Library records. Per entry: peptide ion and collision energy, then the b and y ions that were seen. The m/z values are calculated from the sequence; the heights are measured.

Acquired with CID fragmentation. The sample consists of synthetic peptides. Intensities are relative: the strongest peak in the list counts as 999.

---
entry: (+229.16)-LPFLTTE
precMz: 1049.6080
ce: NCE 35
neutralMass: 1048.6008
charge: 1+
mz: [343.254, 350.156, 440.307, 463.240, 587.375, 610.308, 700.460, 707.361, 801.507, 902.555]
intensity: [370, 10, 30, 40, 440, 20, 879, 999, 789, 470]
assignment: ["b1", "y3", "b2", "y4", "b3", "y5", "b4", "y6", "b5", "b6"]

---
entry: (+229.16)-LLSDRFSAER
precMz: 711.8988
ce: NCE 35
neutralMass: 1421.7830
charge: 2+
mz: [343.254, 375.199, 383.204, 407.753, 456.338, 462.231, 481.287, 540.775, 543.370, 560.322, 609.299, 624.843, 658.397, 765.400, 814.498, 880.427, 961.567, 967.459, 1048.599, 1080.543, 1119.636, 1248.679]
intensity: [50, 10, 20, 20, 60, 30, 30, 40, 40, 70, 180, 210, 999, 410, 30, 20, 10, 20, 10, 20, 20, 410]
assignment: ["b1", "y3", "y6(2+)", "b5(2+)", "b2", "y4", "b6(2+)", "y9(2+)", "b3", "b8(2+)", "y5", "b9(2+)", "b4", "y6", "b5", "y7", "b6", "y8", "b7", "y9", "b8", "b9"]

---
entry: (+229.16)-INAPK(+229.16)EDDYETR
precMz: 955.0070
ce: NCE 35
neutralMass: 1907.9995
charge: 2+
mz: [276.167, 343.254, 405.209, 457.297, 528.334, 568.273, 613.861, 671.374, 683.299, 691.344, 726.862, 752.906, 783.883, 798.326, 817.427, 867.951, 927.369, 982.645, 1111.688, 1226.714, 1284.627, 1341.741, 1381.680, 1452.717, 1504.805, 1566.760, 1633.847, 1734.895]
intensity: [140, 100, 10, 190, 200, 869, 90, 110, 779, 110, 120, 30, 220, 140, 80, 110, 60, 60, 150, 779, 20, 999, 330, 110, 40, 210, 350, 80]
assignment: ["y2", "b1", "y3", "b2", "b3", "y4", "b7(2+)", "b8(2+)", "y5", "y9(2+)", "y10(2+)", "b9(2+)", "y11(2+)", "y6", "b10(2+)", "b11(2+)", "y7", "b5", "b6", "b7", "y8", "b8", "y9", "y10", "b9", "y11", "b10", "b11"]

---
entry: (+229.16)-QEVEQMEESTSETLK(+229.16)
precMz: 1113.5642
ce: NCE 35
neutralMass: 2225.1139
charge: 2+
mz: [358.229, 376.276, 487.271, 489.360, 586.340, 590.407, 715.382, 719.450, 756.377, 806.482, 820.898, 843.441, 870.432, 907.530, 934.953, 974.481, 994.562, 1103.524, 1123.604, 1232.567, 1252.647, 1319.599, 1383.688, 1420.646, 1507.678, 1511.746, 1636.721, 1640.789, 1737.769, 1739.857, 1850.853, 1868.900]
intensity: [210, 529, 889, 260, 639, 500, 909, 200, 40, 480, 20, 929, 20, 360, 10, 659, 999, 210, 250, 689, 589, 230, 509, 90, 50, 300, 170, 320, 130, 300, 160, 130]
assignment: ["b1", "y1", "b2", "y2", "b3", "y3", "b4", "y4", "y11(2+)", "y5", "y12(2+)", "b5", "y13(2+)", "y6", "y14(2+)", "b6", "y7", "b7", "y8", "b8", "y9", "b9", "y10", "b10", "b11", "y11", "b12", "y12", "b13", "y13", "b14", "y14"]

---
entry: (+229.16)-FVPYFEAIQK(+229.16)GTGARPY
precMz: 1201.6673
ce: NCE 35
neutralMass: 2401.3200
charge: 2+
mz: [377.239, 435.235, 476.307, 506.272, 539.814, 563.294, 573.360, 603.843, 660.385, 664.341, 695.904, 721.363, 736.423, 760.425, 833.959, 841.490, 870.000, 883.492, 915.491, 920.524, 949.035, 964.017, 984.553, 1012.534, 1013.552, 1062.604, 1078.621, 1083.571, 1111.130, 1206.679, 1319.763, 1324.714, 1390.800, 1519.843, 1666.911, 1681.972, 1738.993, 1829.975, 1840.041, 1927.027, 1968.099]
intensity: [270, 10, 480, 20, 20, 30, 20, 20, 10, 50, 60, 140, 90, 30, 50, 30, 50, 90, 30, 40, 120, 440, 80, 230, 260, 599, 160, 170, 160, 60, 130, 70, 330, 150, 110, 50, 20, 40, 20, 999, 30]
assignment: ["b1", "y3", "b2", "y4", "y8(2+)", "y5", "b3", "y9(2+)", "y10(2+)", "y6", "y11(2+)", "y7", "b4", "y12(2+)", "y13(2+)", "b10(2+)", "b11(2+)", "b5", "y14(2+)", "b12(2+)", "b13(2+)", "y15(2+)", "b14(2+)", "b6", "y16(2+)", "b15(2+)", "y8", "b7", "b16(2+)", "y9", "y10", "b9", "y11", "y12", "y13", "b10", "b11", "y14", "b12", "y15", "b14"]

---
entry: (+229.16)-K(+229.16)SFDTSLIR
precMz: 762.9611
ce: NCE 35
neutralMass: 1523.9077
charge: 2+
mz: [288.203, 468.781, 488.319, 519.305, 562.821, 587.428, 589.367, 619.363, 674.460, 675.905, 704.394, 821.529, 851.462, 936.555, 938.494, 1037.603, 1124.635, 1237.719, 1350.803]
intensity: [10, 90, 20, 10, 150, 100, 899, 250, 30, 210, 30, 30, 20, 999, 150, 20, 20, 70, 140]
assignment: ["y2", "b4(2+)", "y4", "b5(2+)", "b6(2+)", "b1", "y5", "b7(2+)", "b2", "b8(2+)", "y6", "b3", "y7", "b4", "y8", "b5", "b6", "b7", "b8"]

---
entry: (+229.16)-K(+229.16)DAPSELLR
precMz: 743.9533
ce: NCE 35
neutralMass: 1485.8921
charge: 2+
mz: [288.203, 393.229, 401.287, 530.330, 543.813, 587.428, 600.355, 617.362, 656.897, 702.455, 714.414, 773.492, 785.452, 900.479, 1086.620, 1199.704, 1312.788]
intensity: [20, 20, 150, 50, 80, 180, 210, 10, 200, 999, 280, 70, 879, 90, 130, 60, 120]
assignment: ["y2", "y7(2+)", "y3", "y4", "b6(2+)", "b1", "b7(2+)", "y5", "b8(2+)", "b2", "y6", "b3", "y7", "y8", "b6", "b7", "b8"]

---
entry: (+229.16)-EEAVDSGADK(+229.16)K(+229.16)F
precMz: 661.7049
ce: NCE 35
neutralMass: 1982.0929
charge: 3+
mz: [359.213, 440.805, 488.255, 498.318, 523.344, 533.837, 559.292, 562.347, 605.863, 712.911, 730.885, 748.430, 773.388, 812.951, 860.420, 880.602, 917.441, 988.478, 995.629, 1103.505, 1210.720, 1325.747]
intensity: [80, 999, 120, 60, 80, 30, 130, 50, 919, 60, 40, 210, 679, 150, 30, 30, 20, 30, 10, 310, 20, 10]
assignment: ["b1", "y3(2+)", "b2", "y4(2+)", "y2", "y5(2+)", "b3", "y6(2+)", "y7(2+)", "y9(2+)", "b10(2+)", "y10(2+)", "b5", "y11(2+)", "b6", "y3", "b7", "b8", "y4", "b9", "y7", "y8"]

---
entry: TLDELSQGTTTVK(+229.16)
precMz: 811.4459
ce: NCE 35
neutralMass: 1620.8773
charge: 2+
mz: [330.166, 376.276, 418.258, 459.209, 475.344, 572.293, 576.392, 582.345, 646.867, 659.325, 677.440, 704.380, 760.922, 778.487, 787.383, 835.509, 844.405, 945.452, 963.567, 1046.500, 1147.548, 1163.683, 1246.616]
intensity: [20, 999, 40, 290, 290, 30, 360, 20, 20, 30, 360, 10, 70, 270, 460, 529, 200, 250, 30, 170, 250, 10, 280]
assignment: ["b3", "y1", "y6(2+)", "b4", "y2", "b5", "y3", "y9(2+)", "y10(2+)", "b6", "y4", "y11(2+)", "y12(2+)", "y5", "b7", "y6", "b8", "b9", "y7", "b10", "b11", "y9", "b12"]